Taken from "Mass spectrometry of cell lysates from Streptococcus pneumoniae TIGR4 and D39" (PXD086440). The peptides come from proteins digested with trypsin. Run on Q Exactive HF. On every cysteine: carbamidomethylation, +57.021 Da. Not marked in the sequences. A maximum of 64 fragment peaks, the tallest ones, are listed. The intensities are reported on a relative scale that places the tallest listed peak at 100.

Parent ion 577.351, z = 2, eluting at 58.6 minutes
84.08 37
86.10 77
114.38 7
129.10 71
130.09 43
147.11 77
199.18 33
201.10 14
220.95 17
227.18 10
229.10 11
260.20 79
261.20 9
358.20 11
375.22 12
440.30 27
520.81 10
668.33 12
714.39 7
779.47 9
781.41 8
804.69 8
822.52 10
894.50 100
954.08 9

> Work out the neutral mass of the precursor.
The calculation (m/z − 1.00728) × 2 returns 1152.687 Da.

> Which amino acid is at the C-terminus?
It is lysine (K).

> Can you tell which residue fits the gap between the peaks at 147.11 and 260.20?
A residue mass of 113.08, that of leucine or isoleucine (L/I), matches the observed gap of 113.09.

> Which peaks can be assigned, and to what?
| m/z | ion |
|---|---|
| 147.11 | y_1 +K |
| 260.20 | y_2 +L |
| 375.22 | y_3 +D |
| 520.81 | y_9(2+) |
| 227.18 | b_2 +LL |
| 440.30 | b_4 +GR |
| 779.47 | b_7 +PLE |
| 894.50 | b_8 +D |
| 129.10 | y_1-18 |
| 130.09 | y_1-17 |
| 358.20 | y_3-17 |
| 199.18 | a_2 |
| 84.08 | imm(K-17) |
| 86.10 | imm(L/I) |

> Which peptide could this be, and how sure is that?
LLGRPLEDLK, 99%